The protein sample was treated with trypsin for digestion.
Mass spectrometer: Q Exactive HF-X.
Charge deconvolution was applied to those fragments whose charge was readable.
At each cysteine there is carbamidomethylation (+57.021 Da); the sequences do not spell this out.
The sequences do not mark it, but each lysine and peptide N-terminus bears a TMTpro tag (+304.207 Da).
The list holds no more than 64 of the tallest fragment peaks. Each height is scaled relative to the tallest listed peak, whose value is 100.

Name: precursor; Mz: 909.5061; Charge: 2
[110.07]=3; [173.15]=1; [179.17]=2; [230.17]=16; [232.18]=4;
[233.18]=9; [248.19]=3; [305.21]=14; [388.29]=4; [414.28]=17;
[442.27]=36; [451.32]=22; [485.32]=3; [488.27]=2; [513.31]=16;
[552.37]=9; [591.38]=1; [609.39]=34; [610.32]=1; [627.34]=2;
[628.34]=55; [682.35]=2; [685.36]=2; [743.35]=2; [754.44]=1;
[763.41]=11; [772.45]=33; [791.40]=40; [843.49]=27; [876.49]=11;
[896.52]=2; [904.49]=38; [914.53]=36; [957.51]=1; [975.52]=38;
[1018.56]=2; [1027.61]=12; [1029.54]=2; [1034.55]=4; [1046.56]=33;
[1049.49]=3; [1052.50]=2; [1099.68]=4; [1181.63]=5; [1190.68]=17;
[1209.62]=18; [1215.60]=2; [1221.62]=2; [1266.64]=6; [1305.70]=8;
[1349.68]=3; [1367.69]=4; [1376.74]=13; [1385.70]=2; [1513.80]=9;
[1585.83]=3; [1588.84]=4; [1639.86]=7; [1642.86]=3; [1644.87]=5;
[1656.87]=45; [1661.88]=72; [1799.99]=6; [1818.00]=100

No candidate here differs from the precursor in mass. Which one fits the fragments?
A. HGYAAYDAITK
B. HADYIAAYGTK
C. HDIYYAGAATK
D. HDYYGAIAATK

B, peptide HADYIAAYGTK. b and y ions with a match: 6 for A, 21 for B, 6 for C and 6 for D.

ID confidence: high, 99%
What each peak is: imm. H (110.07) | intact tag (305.21) | a1 (414.28) | b1 (442.27) | y1 (451.32) | a2 (485.32) | b6(2+) (488.27) | b2 (513.31) | y2 (552.37) | y3-18 (591.38) | y3 (609.39) | b3 (628.34) | y4-18 (754.44) | a4 (763.41) | y4 (772.45) | b4 (791.40) | y5 (843.49) | a5 (876.49) | y6-18 (896.52) | b5 (904.49) | y6 (914.53) | b6-18 (957.51) | b6 (975.52) | a7 (1018.56) | y7 (1027.61) | b7 (1046.56) | a8 (1181.63) | y8 (1190.68) | b8 (1209.62) | b9 (1266.64) | y9 (1305.70) | b10-18 (1349.68) | b10 (1367.69) | y10 (1376.74) | precursor (1818.00)